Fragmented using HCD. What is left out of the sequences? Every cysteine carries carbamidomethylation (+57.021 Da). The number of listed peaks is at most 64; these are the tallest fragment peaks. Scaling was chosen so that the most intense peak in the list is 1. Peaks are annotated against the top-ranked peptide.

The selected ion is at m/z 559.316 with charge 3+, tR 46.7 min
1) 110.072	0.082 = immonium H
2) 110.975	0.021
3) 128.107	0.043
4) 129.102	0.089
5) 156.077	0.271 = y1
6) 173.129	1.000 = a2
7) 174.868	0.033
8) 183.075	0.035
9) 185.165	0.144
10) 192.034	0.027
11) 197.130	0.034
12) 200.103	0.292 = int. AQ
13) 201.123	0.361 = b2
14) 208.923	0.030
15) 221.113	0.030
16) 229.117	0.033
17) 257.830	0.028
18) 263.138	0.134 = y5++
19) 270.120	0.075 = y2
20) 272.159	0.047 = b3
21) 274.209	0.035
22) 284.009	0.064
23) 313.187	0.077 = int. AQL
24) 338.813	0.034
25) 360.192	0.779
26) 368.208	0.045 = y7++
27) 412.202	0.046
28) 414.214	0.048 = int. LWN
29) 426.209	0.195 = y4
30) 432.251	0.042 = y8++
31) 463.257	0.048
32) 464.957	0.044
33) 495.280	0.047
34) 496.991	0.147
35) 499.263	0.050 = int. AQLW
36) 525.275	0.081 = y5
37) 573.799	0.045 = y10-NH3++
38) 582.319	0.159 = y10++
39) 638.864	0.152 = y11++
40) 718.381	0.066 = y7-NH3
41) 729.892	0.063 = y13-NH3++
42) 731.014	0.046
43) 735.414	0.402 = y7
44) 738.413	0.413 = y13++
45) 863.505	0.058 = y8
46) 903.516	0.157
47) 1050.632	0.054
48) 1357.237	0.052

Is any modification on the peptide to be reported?
No modifications to list.

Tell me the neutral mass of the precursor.
The expression (m/z − 1.00728) × 3 evaluates to 1674.926 Da.

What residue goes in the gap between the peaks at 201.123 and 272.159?
The gap amounts to 71.036; the matching residue is alanine (A) at residue mass 71.037.

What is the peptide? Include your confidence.
* TVAQLWNKPLVGVNH [0.99]

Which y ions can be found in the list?
y1, y2, y4, y5, y7, y8, y10, y11 and y13.